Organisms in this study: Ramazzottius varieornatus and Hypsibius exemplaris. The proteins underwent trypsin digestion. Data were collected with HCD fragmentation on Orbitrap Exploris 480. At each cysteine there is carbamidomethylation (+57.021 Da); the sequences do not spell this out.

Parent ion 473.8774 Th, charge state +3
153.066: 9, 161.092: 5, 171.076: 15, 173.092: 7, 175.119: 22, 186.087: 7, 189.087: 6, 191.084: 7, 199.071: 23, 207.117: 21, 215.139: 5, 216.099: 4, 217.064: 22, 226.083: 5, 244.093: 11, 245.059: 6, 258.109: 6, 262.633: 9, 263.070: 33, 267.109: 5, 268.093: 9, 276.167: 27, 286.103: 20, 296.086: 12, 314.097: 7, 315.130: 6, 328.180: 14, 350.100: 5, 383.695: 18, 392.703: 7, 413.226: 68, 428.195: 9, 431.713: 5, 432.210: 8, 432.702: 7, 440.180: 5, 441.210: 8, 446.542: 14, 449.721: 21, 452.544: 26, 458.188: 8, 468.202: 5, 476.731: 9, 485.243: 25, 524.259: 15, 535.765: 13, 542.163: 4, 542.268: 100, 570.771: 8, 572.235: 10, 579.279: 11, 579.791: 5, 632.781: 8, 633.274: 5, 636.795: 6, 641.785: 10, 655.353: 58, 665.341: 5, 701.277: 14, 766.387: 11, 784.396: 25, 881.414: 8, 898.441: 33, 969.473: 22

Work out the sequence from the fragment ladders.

Given a precursor m/z of 473.8774 and a charge of 3+, the neutral mass equals 1418.610 Da.

y ladder as read from the C-terminus, with water plus a proton (19.018) as the base:
y1 175.119: +156.101 = R
y2 276.167: +101.048 = T
y3 413.226: +137.059 = H
y4 542.268: +129.042 = E
y5 655.353: +113.085 = L/I
y6 784.396: +129.043 = E
y7 898.441: +114.045 = N
y8 969.473: +71.032 = A
Between the last y ion and the whole peptide (MH+): 450.14 = unidentified residues

b-ion series, N-terminus onward, starting at 1.007 (a proton):
b2 263.070: +262.063 = a gap, perhaps D + M(+15.99), or M + M
b3 350.100: +87.030 = S

Given the precursor mass, the b ion at 350.100 and the y ion at 969.473 break bonds that are 101.05 apart: T

Putting the steps together: [262.063]STANELEHTR. This is not a full sequence. Leu and Ile weigh the same, so both are written L.

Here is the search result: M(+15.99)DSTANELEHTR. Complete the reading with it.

M(+15.99)D accounts for the 262.063 gap (calc. 262.062).
Peptide mass: 1418.610 Da (calculated).

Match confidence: 99%
Peak assignments: 542.27 y4 | 413.23 y3 | 655.35 y5 | 898.44 y7 | 263.07 b2 | 276.17 y2 | 452.54 parent-CH4SO+++ | 784.40 y6 | 485.24 y8++ | 199.07 b2-CH4SO | 969.47 y8 | 175.12 y1 | 207.12 y3++ | 449.72 y7++ | 286.10 b3-CH4SO | 383.70 y6-H2O++ | 171.08 internal-ST-H2O | 524.26 y4-H2O | 701.28 b7-CH4SO | 328.18 y5++ | 535.77 y9++ | 244.09 internal-NE | 579.28 y10++ | 766.39 y6-H2O | 572.24 b6-CH4SO | 476.73 y8-NH3++ | 262.63 y4-H2O++ | 570.77 y10-NH3++ | 881.41 y7-NH3 | 441.21 y7-NH3++ | 458.19 b5-CH4SO | 173.09 internal-TA | 392.70 y6++ | 186.09 internal-AN | 315.13 internal-ANE | 245.06 b2-H2O | 189.09 internal-ST | 636.80 y11++ | 350.10 b3 | 468.20 parent-NH3+++ | 161.09 internal-ST-CO | 267.11 internal-EH | 226.08 internal-NE-H2O | 216.10 internal-NE-CO